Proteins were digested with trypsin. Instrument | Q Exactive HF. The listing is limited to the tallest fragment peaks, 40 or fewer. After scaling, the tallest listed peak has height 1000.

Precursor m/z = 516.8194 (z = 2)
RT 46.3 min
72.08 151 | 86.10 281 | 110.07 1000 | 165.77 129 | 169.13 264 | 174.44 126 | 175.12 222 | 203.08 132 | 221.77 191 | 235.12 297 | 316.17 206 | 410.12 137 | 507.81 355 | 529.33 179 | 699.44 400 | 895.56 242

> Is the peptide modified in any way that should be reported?
None.

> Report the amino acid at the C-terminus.
R (arginine).

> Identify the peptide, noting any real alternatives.
HPVVAQIIR
Conf.: firm

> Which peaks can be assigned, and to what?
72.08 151 imm(V) | 86.10 281 imm(L/I) | 110.07 1000 imm(H) | 165.77 129 ? | 169.13 264 ? | 174.44 126 ? | 175.12 222 y_1 | 203.08 132 ? | 221.77 191 ? | 235.12 297 b_2 | 316.17 206 b_3-H2O | 410.12 137 ? | 507.81 355 precursor-H2O^2+ | 529.33 179 ? | 699.44 400 y_6 | 895.56 242 y_8

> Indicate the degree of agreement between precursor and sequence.
The m/z should be 516.8193 in theory, so the error is +0.2 ppm.

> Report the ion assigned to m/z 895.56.
m/z 895.56 corresponds to y_8, i.e. the last 8 residues (PVVAQIIR), charge 1+.

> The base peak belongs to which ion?
mz=110.07; ion=imm(H); description=the immonium ion of histidine

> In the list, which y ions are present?
y1, y6 and y8.